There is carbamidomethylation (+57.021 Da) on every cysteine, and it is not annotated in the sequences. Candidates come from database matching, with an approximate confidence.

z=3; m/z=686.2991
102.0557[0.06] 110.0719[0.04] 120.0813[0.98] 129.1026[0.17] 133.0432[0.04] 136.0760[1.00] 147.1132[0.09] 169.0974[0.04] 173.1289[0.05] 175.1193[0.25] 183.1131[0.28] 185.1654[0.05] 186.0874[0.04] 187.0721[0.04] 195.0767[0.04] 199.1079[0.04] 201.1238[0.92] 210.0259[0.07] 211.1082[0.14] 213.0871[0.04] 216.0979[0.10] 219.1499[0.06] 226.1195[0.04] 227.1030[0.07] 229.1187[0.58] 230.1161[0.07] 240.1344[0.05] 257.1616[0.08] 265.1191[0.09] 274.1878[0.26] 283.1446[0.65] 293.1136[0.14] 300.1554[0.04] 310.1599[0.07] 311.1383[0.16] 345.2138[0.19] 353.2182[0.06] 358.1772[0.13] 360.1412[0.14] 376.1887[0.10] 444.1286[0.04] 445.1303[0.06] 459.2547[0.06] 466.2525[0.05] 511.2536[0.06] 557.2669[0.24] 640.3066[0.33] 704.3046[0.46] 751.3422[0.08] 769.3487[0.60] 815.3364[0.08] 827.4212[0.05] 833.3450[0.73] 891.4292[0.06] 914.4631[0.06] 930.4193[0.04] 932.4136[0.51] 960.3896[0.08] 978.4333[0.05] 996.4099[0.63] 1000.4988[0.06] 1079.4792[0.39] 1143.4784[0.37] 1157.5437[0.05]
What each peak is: none made
Best hit: no peptide assigned
Neutral mass: 2055.875 Da

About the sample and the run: The sample was prepared from Sordaria macrospora. Sample details: material: mycelium; medium: Sordaria Westergaard's medium with 50 nM biotin and 40 mg/L arginine; time: 4 days growth; treatment: biotin boost 10 µM, 30 min; extract: biotin affinity purification (Strep-Tactin). Protease used: trypsin. Tandem mass spectra were obtained on Q Exactive HF. Fragment peaks have been charge-reduced to 1+ wherever their charge could be determined.